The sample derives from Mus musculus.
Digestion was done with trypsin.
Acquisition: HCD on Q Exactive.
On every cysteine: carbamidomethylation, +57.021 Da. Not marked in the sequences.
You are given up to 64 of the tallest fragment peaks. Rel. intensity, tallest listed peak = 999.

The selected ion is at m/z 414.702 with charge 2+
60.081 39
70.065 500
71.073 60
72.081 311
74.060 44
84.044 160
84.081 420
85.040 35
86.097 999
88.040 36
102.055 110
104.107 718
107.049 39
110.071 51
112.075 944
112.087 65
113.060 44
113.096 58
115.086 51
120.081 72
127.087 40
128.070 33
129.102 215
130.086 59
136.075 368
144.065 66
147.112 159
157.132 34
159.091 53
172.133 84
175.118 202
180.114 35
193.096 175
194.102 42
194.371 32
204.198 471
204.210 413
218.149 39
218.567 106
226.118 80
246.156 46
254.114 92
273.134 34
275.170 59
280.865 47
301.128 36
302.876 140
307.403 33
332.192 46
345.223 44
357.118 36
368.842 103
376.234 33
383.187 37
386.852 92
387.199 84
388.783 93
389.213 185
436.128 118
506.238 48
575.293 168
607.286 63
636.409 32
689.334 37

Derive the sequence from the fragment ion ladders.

The precursor m/z of 414.702 at charge 2+ translates to a neutral mass of 827.389 Da.

y ions in order from the C-terminus, measured from water plus a proton (19.018):
y1 147.112: +128.094 = K
y2 218.149: +71.037 = A
y3 275.170: +57.021 = G
y4 332.192: +57.022 = G
y5 389.213: +57.021 = G
y6 575.293: +186.080 = W
y7 689.334: +114.041 = N
Whole peptide (MH+) minus the last y ion: 139.06 = P with the terminal +42.01

The matched peptide is (ac)-PNWGGGAK, calculated mass 827.393 Da.

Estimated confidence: very strong
Annotation:
m/z 70.065: P immonium
m/z 84.081: K-NH3 immonium
m/z 112.075: a1
m/z 129.102: y1-H2O
m/z 130.086: y1-NH3
m/z 147.112: y1
m/z 159.091: W immonium
m/z 218.149: y2
m/z 226.118: a2
m/z 254.114: b2
m/z 275.170: y3
m/z 301.128: int. WGG
m/z 332.192: y4
m/z 389.213: y5
m/z 575.293: y6
m/z 689.334: y7